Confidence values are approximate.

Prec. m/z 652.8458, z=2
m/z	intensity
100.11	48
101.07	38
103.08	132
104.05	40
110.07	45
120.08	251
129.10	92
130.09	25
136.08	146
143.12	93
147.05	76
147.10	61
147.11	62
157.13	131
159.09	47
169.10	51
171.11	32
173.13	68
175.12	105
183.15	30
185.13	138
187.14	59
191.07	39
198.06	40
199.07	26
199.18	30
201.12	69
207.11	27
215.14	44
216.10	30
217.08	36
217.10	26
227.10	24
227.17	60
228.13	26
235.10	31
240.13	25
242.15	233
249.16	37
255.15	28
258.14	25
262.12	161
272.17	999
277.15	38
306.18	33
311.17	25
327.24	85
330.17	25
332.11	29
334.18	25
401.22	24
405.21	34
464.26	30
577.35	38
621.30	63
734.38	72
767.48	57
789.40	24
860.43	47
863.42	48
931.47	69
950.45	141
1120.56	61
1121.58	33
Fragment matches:
120.08 → immonium F
143.12 → internal GL-CO
157.13 → a2
171.11 → internal GL
173.13 → internal LS-CO
175.12 → y1
185.13 → b2
199.07 → internal SE-H2O
201.12 → internal LS
207.11 → internal SF-CO
217.08 → internal SE
217.10 → internal SF-H2O
235.10 → internal SF
240.13 → internal GLS-H2O
242.15 → b3
255.15 → y2-NH3
258.14 → internal GLS
272.17 → y2
621.30 → y5
734.38 → y6
863.42 → y7
950.45 → y8
1120.56 → y10
Matches:
- LAGLSELSFDPR: confident
Intensity explained: 57%; Backbone bonds with an ion: 8 of 11; Precursor neutral mass: 1303.677 Da; Cleavage: one end was not made by the enzyme; Residues whose order the peaks leave open: L1-A2, S8-D10

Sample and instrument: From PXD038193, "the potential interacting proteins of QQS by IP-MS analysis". Source organism: Arabidopsis thaliana. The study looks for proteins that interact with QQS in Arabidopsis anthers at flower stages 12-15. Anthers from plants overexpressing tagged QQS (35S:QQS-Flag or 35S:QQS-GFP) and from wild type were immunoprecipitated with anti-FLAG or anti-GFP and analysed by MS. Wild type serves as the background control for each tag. Protease for the digest: trypsin. The peptide ions were fragmented by HCD; the mass spectrometer was LTQ.